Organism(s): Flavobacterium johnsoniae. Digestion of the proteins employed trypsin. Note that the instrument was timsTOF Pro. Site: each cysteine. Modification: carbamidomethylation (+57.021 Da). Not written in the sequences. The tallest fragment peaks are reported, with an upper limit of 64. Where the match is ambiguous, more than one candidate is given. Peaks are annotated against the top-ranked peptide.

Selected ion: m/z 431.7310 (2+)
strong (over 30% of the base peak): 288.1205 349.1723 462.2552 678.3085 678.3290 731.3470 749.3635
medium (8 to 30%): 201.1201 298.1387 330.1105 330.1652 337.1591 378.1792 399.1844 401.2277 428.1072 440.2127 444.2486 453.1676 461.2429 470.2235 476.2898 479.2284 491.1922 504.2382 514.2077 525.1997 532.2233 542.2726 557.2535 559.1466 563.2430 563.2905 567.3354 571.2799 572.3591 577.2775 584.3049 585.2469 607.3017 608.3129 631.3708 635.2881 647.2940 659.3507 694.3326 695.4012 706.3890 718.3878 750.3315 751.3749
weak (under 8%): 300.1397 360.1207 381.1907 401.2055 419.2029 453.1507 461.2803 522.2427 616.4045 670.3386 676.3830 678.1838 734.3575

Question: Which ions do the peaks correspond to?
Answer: 749.36 = y7; 678.33 = y6; 349.17 = y3; 288.12 = int. ATD; 731.35 = y7-H2O; 462.26 = y4; 577.28 = y5; 330.17 = int. TDL; 444.25 = y4-H2O; 401.21 = b4

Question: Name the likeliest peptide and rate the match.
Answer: IATDLSDK
Confidence: 99%

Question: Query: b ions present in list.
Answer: b4.

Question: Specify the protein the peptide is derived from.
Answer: UDP-N-acetylmuramoyl-L-alanyl-D-glutamate--2,6-diaminopimelate ligase (murE, A0A1M5FUH5), residues 390 to 397.